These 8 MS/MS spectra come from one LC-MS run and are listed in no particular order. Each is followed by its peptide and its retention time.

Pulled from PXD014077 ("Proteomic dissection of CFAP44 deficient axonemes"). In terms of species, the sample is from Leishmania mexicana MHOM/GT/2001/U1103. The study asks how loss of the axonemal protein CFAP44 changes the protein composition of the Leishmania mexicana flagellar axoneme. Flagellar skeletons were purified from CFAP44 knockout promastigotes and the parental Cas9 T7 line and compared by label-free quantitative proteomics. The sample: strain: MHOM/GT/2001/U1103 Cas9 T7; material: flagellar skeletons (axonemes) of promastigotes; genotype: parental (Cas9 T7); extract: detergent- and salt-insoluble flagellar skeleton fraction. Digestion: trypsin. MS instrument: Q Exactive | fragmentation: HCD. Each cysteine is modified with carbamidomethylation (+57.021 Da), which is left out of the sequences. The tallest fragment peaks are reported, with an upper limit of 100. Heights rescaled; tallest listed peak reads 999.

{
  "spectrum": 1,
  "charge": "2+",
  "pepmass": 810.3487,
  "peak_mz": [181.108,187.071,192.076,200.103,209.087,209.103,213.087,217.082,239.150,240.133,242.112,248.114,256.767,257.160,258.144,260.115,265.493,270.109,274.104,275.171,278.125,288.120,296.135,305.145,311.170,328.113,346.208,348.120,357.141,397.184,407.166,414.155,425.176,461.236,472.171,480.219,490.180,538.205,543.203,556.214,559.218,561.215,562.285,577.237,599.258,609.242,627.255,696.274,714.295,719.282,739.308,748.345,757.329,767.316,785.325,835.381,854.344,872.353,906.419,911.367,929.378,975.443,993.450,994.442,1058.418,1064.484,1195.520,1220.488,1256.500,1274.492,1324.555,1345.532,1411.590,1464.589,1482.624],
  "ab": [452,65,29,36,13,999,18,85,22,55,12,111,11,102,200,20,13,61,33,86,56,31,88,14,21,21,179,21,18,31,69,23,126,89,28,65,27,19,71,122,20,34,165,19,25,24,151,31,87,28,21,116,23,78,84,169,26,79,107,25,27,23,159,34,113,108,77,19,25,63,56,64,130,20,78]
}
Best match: HASEMASASGETDAQK
How sure: 0.99
Peak annotations: a2 181.108 | internal GE 187.071 | internal AQ 200.103 | b2 209.103 | internal SE 217.082 | y2-H2O 257.160 | y2-NH3 258.144 | internal ASE-H2O 270.109 | internal SGE 274.104 | y2 275.171 | b3-H2O 278.125 | internal ASE 288.120 | b3 296.135 | y3 346.208 | internal SEM 348.120 | a4 397.184 | b4-H2O 407.166 | b4 425.176 | y4 461.236 | b5-H2O 538.205 | b5 556.214 | y5 562.285 | a6 599.258 | b6-H2O 609.242 | b6 627.255 | b7-H2O 696.274 | b7 714.295 | y7 748.345 | a8 757.329 | b8-H2O 767.316 | b8 785.325 | y8 835.381 | b9-H2O 854.344 | b9 872.353 | y9 906.419 | b10-H2O 911.367 | b10 929.378 | y10-H2O 975.443 | y10 993.450 | b11 1058.418 | y11 1064.484 | y12 1195.520 | b13 1274.492 | y13 1324.555 | b14 1345.532 | y14 1411.590 | y15 1482.624
Retention time: 14.9 min

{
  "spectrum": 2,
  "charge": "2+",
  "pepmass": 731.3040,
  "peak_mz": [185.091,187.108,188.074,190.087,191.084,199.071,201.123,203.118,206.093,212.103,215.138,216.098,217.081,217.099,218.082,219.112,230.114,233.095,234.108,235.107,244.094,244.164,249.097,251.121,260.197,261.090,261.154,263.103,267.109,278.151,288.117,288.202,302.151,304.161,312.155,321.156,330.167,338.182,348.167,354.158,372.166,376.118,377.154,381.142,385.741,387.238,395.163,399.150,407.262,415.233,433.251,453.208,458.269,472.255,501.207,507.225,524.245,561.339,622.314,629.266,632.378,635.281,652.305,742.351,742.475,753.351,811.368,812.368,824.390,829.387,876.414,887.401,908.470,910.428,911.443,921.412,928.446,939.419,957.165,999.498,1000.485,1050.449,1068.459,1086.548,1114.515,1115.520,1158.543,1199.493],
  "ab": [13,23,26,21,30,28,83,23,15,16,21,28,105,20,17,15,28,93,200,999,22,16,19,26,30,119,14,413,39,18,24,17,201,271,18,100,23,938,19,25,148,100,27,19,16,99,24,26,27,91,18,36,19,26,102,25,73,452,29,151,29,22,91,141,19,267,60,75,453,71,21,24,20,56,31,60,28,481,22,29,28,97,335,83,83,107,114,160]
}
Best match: DFMEDATQADYR
How sure: 0.99
Peak annotations: internal TQ-H2O 212.103 | internal TQ 230.114 | internal ME-CO 233.095 | a2 235.107 | internal ME 261.090 | b2 263.103 | internal DAT 288.117 | y2-NH3 321.156 | y2 338.182 | internal MED 376.118 | y3 453.208 | y4-NH3 507.225 | y4 524.245 | y5-NH3 635.281 | y5 652.305 | y6 753.351 | y7 824.390 | y8-H2O 921.412 | y8 939.419 | y9-H2O 1050.449 | y9 1068.459 | y10 1199.493
Retention time: 44.0 min

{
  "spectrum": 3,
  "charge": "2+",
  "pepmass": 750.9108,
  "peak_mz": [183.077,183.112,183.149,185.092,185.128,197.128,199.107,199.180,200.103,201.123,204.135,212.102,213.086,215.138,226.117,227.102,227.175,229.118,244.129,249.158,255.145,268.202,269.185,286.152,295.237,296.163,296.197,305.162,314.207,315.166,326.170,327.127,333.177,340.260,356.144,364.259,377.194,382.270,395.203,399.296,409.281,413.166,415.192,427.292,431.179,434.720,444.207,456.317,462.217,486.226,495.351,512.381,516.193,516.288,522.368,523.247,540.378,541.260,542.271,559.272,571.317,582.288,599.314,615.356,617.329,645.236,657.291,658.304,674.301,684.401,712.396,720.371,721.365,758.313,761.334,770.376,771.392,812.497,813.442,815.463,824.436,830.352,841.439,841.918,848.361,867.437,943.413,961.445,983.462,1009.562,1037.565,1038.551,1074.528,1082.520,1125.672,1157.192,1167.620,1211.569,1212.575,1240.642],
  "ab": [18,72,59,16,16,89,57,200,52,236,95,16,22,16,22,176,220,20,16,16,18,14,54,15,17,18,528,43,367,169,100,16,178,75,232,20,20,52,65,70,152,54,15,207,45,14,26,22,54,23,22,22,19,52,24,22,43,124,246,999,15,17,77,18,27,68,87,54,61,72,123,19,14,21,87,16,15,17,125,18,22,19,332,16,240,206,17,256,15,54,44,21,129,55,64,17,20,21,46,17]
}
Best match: LSLLLISSDPEEGK
How sure: 0.99
Peak annotations: b2-H2O 183.112 | internal DP-CO 185.092 | internal PE-CO 199.107 | internal LL-CO 199.180 | b2 201.123 | y2 204.135 | internal DP 213.086 | internal PE 227.102 | internal LL 227.175 | b3-H2O 296.197 | b3 314.207 | y3-H2O 315.166 | y3 333.177 | internal LLL 340.260 | internal PEE 356.144 | a4 399.296 | b4-H2O 409.281 | internal PEEG 413.166 | b4 427.292 | y4-H2O 444.207 | y4 462.217 | a5 512.381 | b5-H2O 522.368 | b5 540.378 | y5-H2O 541.260 | y5 559.272 | y6 674.301 | y7 761.334 | y8-H2O 830.352 | y8 848.361 | y9 961.445 | y10 1074.528
Retention time: 63.5 min

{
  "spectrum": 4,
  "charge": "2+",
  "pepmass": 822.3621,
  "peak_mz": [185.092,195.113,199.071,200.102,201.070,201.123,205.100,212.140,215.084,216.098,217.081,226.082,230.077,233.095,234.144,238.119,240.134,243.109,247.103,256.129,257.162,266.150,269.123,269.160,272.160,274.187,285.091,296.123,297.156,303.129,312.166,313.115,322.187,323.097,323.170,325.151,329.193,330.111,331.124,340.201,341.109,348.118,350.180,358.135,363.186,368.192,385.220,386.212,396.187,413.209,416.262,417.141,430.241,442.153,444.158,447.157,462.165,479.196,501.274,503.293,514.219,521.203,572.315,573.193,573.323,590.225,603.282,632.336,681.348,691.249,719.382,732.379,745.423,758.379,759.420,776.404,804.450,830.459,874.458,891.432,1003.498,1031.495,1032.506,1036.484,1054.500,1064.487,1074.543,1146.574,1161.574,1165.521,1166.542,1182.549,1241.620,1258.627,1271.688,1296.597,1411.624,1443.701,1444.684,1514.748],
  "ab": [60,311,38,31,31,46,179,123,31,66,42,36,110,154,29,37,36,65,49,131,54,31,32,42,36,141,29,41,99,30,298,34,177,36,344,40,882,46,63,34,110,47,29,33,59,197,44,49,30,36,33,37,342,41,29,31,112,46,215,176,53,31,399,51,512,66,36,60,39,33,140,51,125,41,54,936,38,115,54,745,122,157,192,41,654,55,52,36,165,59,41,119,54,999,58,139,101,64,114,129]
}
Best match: MTDNQYDGFAATPGR
How sure: 0.99
Peak annotations: internal TD-H2O 199.071 | a2 205.100 | b2-H2O 215.084 | internal TD 217.081 | internal DN 230.077 | b2 233.095 | internal TPG-H2O 238.119 | internal NQ 243.109 | internal TPG 256.129 | y3-NH3 312.166 | internal TDN-H2O 313.115 | y3 329.193 | b3-H2O 330.111 | internal TDN 331.124 | b3 348.118 | internal DNQ 358.135 | y4 430.241 | b4-H2O 444.158 | b4 462.165 | y5 501.274 | internal DNQY 521.203 | y6 572.315 | b5-NH3 573.193 | b5 590.225 | y7 719.382 | y8 776.404 | y9 891.432 | y10-H2O 1036.484 | y10 1054.500 | y11-NH3 1165.521 | y11 1182.549 | y12 1296.597 | y13 1411.624
Retention time: 37.5 min

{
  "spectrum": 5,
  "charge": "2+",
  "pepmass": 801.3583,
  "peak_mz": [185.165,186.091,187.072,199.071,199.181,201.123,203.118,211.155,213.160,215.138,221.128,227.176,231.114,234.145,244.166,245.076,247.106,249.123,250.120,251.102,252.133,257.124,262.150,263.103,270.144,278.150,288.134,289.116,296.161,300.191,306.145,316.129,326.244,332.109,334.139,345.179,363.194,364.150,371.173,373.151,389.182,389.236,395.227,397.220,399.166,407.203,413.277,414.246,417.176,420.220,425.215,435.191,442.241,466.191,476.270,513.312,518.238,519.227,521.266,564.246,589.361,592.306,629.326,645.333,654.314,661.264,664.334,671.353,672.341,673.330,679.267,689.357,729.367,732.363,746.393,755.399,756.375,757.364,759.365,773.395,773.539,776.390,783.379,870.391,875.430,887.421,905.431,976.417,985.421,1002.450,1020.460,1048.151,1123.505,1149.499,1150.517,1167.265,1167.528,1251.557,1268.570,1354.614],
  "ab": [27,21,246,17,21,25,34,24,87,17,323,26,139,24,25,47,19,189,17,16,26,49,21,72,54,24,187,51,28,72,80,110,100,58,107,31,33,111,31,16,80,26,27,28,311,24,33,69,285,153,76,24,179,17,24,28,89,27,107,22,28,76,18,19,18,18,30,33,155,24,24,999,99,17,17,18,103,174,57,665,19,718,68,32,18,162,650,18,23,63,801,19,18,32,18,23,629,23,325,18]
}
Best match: EGFTFDESPATGTSR
How sure: 0.99
Peak annotations: b2 187.072 | internal FT-CO 221.128 | internal FT-H2O 231.114 | internal DE 245.076 | internal FT 249.123 | internal PAT-H2O 252.133 | y2 262.150 | internal FD 263.103 | internal PAT 270.144 | a3 306.145 | b3-H2O 316.129 | internal DES 332.109 | b3 334.139 | y7^2+ 345.179 | y3 363.194 | internal TFD 364.150 | b4-H2O 417.176 | y4 420.220 | b4 435.191 | y5 521.266 | b5-H2O 564.246 | y6 592.306 | y7-H2O 671.353 | b6-H2O 679.267 | y7 689.357 | y8-NH3 759.365 | y8 776.390 | y9-H2O 887.421 | y9 905.431 | y10-H2O 1002.450 | y10 1020.460 | y11 1167.528 | y12-NH3 1251.557 | y12 1268.570
Retention time: 44.2 min

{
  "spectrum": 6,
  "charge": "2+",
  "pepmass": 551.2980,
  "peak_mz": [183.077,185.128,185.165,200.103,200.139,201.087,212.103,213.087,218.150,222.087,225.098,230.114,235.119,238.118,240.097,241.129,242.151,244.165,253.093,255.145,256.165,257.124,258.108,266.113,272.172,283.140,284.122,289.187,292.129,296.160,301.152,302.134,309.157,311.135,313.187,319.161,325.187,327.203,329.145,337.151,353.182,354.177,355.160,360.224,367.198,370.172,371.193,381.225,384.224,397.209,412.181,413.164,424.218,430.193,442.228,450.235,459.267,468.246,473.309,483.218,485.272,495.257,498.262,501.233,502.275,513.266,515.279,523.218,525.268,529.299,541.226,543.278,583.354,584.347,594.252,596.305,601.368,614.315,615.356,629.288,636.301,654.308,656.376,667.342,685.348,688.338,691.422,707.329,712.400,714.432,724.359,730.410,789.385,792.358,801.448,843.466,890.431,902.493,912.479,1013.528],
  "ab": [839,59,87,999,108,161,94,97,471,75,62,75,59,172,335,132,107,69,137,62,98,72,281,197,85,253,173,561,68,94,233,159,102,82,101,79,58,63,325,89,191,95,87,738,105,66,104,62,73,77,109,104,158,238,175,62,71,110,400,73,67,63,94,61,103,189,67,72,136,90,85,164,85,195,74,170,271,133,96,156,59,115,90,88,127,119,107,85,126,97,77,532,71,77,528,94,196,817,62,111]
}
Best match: AQTAEQLAAAK
How sure: 0.99
Peak annotations: b2-NH3 183.077 | internal LA 185.128 | b2 200.103 | y2-H2O 200.139 | internal AE 201.087 | internal QT-H2O 212.103 | y2 218.150 | internal QT 230.114 | internal EQ-H2O 240.097 | internal QL 242.151 | internal LAA 256.165 | internal EQ 258.108 | b3-H2O 283.140 | b3-NH3 284.122 | y3 289.187 | b3 301.152 | internal TAE 302.134 | internal AEQ-H2O 311.135 | internal QLA 313.187 | internal LAAA 327.203 | internal AEQ 329.145 | internal EQL-H2O 353.182 | b4-H2O 354.177 | b4-NH3 355.160 | y4 360.224 | internal EQL 371.193 | internal QLAA 384.224 | internal QTAE 430.193 | internal AEQL 442.228 | y5 473.309 | b5-H2O 483.218 | b5 501.233 | y6 601.368 | b6 629.288 | y7-H2O 712.400 | b7-H2O 724.359 | y7 730.410 | y8 801.448 | y9 902.493 | y10-NH3 1013.528
Retention time: 21.2 min

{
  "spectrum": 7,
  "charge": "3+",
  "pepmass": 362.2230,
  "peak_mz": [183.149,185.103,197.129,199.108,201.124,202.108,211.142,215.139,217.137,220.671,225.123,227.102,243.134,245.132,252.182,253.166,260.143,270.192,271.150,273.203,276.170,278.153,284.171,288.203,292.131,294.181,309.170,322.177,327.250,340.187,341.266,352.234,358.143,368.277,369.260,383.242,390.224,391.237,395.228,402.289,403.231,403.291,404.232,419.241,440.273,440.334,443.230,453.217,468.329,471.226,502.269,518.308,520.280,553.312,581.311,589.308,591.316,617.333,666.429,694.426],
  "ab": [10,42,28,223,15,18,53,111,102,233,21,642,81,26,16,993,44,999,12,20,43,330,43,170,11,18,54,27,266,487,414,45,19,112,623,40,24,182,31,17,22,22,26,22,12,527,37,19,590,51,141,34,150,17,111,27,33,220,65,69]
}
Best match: LRVVPELMK
How sure: 0.99
Peak annotations: internal VP 197.129 | internal PE-CO 199.108 | internal EL-CO 215.139 | internal LM-CO 217.137 | internal EL-H2O 225.123 | internal PE 227.102 | internal EL 243.134 | internal LM 245.132 | b2-H2O 252.182 | b2-NH3 253.166 | y2-H2O 260.143 | b2 270.192 | y2 278.153 | y5^2+ 309.170 | internal PEL-H2O 322.177 | internal PEL 340.187 | a3 341.266 | b3-NH3 352.234 | b3 369.260 | y3 391.237 | a4 440.334 | b4 468.329 | internal PELM 471.226 | y4-H2O 502.269 | y4 520.280 | y5 617.333 | a6 666.429 | b6 694.426
Retention time: 43.1 min

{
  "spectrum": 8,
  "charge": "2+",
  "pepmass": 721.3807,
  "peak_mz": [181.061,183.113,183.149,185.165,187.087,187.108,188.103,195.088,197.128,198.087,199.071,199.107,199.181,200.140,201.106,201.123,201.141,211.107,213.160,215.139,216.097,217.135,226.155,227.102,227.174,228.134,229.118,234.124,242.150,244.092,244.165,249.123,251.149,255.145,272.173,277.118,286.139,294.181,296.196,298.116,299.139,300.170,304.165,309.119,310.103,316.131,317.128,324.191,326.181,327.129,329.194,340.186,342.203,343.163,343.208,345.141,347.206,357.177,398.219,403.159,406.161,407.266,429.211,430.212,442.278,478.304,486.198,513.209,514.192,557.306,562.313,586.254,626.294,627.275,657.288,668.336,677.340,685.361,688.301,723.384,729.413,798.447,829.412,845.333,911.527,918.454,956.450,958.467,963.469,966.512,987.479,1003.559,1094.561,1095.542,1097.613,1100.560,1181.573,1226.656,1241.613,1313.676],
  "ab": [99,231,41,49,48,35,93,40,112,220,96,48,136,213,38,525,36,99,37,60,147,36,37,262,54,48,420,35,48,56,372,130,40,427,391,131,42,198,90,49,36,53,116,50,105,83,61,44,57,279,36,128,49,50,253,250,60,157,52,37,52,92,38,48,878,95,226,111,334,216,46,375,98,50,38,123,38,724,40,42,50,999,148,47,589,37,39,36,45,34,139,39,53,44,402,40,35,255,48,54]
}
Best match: QSEWLIQDVAPR
How sure: 0.90
Peak annotations: a2 188.103 | b2-H2O 198.087 | b2-NH3 199.071 | internal LI-CO 199.181 | b2 216.097 | internal LI 227.174 | internal IQ 242.150 | internal QD 244.092 | y2-NH3 255.145 | y2 272.173 | internal DVA 286.139 | internal EW-H2O 298.116 | internal WL 300.170 | internal EW 316.131 | y3-NH3 326.181 | b3-H2O 327.129 | internal QDV 343.163 | y3 343.208 | b3 345.141 | internal IQD 357.177 | internal SEW 403.159 | internal EWL 429.211 | y4 442.278 | b4-H2O 513.209 | b4-NH3 514.192 | y5 557.306 | b5-H2O 626.294 | b5-NH3 627.275 | y6-NH3 668.336 | y6 685.361 | y7 798.447 | y8 911.527 | y9 1097.613 | y10 1226.656 | y11 1313.676
Probably co-isolated: AKFEELNMALFK/2 at m/z 720.88, with b2 200.140 | y2 294.181 | b3 347.206 | y3 407.266 | y4 478.304 | y6 723.384 | y9 1094.561
Retention time: 57.0 min